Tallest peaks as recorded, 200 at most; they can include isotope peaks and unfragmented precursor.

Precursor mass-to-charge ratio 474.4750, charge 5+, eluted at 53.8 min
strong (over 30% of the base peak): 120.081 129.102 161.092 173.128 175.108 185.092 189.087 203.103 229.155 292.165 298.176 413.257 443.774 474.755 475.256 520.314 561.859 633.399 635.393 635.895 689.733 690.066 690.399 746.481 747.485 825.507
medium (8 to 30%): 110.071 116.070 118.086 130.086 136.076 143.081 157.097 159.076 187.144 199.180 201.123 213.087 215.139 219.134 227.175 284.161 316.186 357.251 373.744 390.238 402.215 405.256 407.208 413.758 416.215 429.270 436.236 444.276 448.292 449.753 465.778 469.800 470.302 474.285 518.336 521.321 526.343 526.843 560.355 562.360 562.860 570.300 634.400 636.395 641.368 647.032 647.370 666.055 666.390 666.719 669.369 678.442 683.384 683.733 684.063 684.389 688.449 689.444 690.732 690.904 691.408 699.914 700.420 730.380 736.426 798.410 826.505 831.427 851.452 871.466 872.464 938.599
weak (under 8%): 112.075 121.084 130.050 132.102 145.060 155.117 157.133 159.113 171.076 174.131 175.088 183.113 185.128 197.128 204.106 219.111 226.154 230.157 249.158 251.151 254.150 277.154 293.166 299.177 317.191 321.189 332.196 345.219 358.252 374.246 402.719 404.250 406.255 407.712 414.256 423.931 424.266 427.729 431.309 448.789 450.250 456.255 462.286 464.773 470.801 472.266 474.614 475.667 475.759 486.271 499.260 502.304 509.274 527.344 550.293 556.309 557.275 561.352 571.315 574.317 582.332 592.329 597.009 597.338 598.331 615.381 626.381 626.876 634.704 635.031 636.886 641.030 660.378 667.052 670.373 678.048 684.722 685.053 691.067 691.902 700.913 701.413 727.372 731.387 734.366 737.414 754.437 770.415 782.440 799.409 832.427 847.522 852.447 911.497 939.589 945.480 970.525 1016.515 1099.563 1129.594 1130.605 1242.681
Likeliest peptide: TSIADRLNVEFALIHKERKK
Probability correct: 99%
Elemental formula: C105H178N32O30 | Theoretical neutral mass: 2367.3387 Da | Precursor mass error: -0.0 ppm | Cleavages seen: 13 of 19 | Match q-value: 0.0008 | Precursor neutral mass: 2367.339 Da
Labelled peaks: [(689.733, "y17^3+"), (690.066, "y17^3+ 13C"), (129.102, "y1-H2O"), (635.393, "y10^2+"), (690.399, "y17^3+ 13C2"), (120.081, "Imm-F"), (635.895, "y10^2+ 13C"), (161.092, "a2"), (561.859, "y9^2+"), (825.507, "y6"), (189.087, "b2"), (413.257, "y6^2+"), (526.343, "y8^2+"), (130.086, "y1-NH3"), (562.360, "y9^2+ 13C"), (688.449, "y5"), (690.732, "y17^3+ 13C3"), (469.800, "y7^2+"), (699.914, "y11^2+"), (636.395, "y10^2+ 13C2"), (666.055, "y16^3+"), (110.071, "Imm-H"), (700.420, "y11^2+ 13C"), (526.843, "y8^2+ 13C"), (666.390, "y16^3+ 13C"), (871.466, "b8"), (413.758, "y6^2+ 13C"), (470.302, "y7^2+ 13C"), (560.355, "y4"), (826.505, "y6 13C"), (666.719, "y16^3+ 13C2"), (562.860, "y9^2+ 13C2"), (938.599, "y7"), (436.236, "b8^2+"), (872.464, "b8 13C"), (284.161, "b3-H2O"), (626.876, "y10-NH3^2+"), (1099.563, "b10"), (550.293, "b10^2+"), (171.076, "b2-H2O"), (667.052, "y16^3+ 13C3"), (456.255, "internal IADR"), (121.084, "Imm-F 13C"), (626.381, "y10-H2O^2+"), (332.196, "internal FAL"), (431.309, "y3"), (527.344, "y8^2+ 13C2"), (423.931, "y10^3+"), (499.260, "internal DRLN"), (470.801, "y7^2+ 13C2"), (404.250, "y6-H2O^2+"), (970.525, "b9")]
Another precursor seems to contribute: TTLLYKPI [z=2] - y1 132.102, b2 203.103, y2 229.155, b3 316.186, y3 357.251, b4 429.270, y4 520.314, y5 633.399, y6 746.481

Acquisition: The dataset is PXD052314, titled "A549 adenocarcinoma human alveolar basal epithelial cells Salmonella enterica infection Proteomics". Species in the dataset: Escherichia coli and Homo sapiens. Experimental condition: strain: A549; material: cells. The peptides went into the measurement without being digested by a protease. The instrument in this experiment was Orbitrap Exploris 480; ions were fragmented by HCD.